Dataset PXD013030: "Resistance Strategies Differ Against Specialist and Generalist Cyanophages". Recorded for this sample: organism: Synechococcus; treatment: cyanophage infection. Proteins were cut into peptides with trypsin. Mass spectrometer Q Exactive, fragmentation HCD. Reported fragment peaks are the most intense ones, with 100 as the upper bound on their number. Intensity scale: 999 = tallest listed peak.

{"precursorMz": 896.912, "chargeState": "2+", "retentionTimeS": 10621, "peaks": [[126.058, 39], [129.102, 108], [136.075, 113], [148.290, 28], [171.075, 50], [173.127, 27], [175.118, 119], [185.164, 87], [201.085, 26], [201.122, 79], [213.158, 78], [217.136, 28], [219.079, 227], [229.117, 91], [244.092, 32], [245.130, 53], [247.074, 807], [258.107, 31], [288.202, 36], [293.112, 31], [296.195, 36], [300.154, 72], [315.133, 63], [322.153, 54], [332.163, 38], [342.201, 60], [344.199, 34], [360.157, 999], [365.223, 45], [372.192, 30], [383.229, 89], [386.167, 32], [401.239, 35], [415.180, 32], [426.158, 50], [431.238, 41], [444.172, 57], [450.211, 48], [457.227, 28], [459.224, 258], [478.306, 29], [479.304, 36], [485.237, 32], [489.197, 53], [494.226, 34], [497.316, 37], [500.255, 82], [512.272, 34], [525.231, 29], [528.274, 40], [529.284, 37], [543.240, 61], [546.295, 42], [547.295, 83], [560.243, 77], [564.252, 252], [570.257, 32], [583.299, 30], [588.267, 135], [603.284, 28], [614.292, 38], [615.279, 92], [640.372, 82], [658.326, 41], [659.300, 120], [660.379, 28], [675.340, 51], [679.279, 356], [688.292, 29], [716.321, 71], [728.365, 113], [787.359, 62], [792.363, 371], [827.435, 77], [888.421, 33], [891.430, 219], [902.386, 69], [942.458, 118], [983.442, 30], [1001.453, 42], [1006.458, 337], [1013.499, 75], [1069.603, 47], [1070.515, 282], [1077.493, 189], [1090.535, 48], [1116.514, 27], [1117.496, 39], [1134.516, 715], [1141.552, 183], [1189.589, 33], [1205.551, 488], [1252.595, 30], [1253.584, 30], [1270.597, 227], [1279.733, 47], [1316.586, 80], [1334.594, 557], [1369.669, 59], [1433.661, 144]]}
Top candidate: DMLVEAGADVLDNQM(ox)R
Confidence in the match: 99%
Not ruled out: none close
Mods: oxidation on M15 | Molecular formula: C72H121N21O28S2 | Intensity explained: 80% | Cleavages seen: 14 of 15 | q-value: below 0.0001 | Neutral mass: 1791.809 Da | Residues whose order the peaks leave open: D1-M2
Labelled peaks: y1+ +R = 175.118 | y2+ +M(ox) = 322.153 | y3+ +Q = 450.211 | y4+ +N = 564.252 | y5+ +D = 679.279 | y6+ +L = 792.363 | y7+ +V = 891.430 | y8+ +D = 1006.458 | y9+ +A = 1077.493 | y10+ +G = 1134.516 | y11+ +A = 1205.551 | y11++ = 603.284 | y12+ +E = 1334.594 | y13+ +V = 1433.661 | b2+ +DM = 247.074 | b3+ +L = 360.157 | b4+ +V = 459.224 | b5+ +E = 588.267 | b6+ +A = 659.300 | b7+ +G = 716.321 | b8+ +A = 787.359 | b9+ +D = 902.386 | b10+ +V = 1001.453 | y4-CH4SO+ = 500.255 | y5-CH4SO+ = 615.279 | y6-CH4SO+ = 728.365 | y7-CH4SO+ = 827.435 | y8-CH4SO+ = 942.458 | y9-CH4SO+ = 1013.499 | y10-CH4SO+ = 1070.515 | y10-H2O+ = 1116.514 | y10-NH3+ = 1117.496 | y11-CH4SO+ = 1141.552 | y12-CH4SO+ = 1270.597 | y12-H2O+ = 1316.586 | y13-CH4SO+ = 1369.669 | b5-H2O+ = 570.257 | b10-H2O+ = 983.442 | a2+ = 219.079 | a3+ = 332.163 | internal LV-CO = 185.164 | internal EA = 201.085 | internal VE-CO = 201.122 | internal LV = 213.158 | internal ML-CO = 217.136 | internal VE = 229.117 | internal GAD = 244.092 | internal ML = 245.130 | internal EAG = 258.107 | internal VEA = 300.154 | internal LVE = 342.201 | internal MLV = 344.199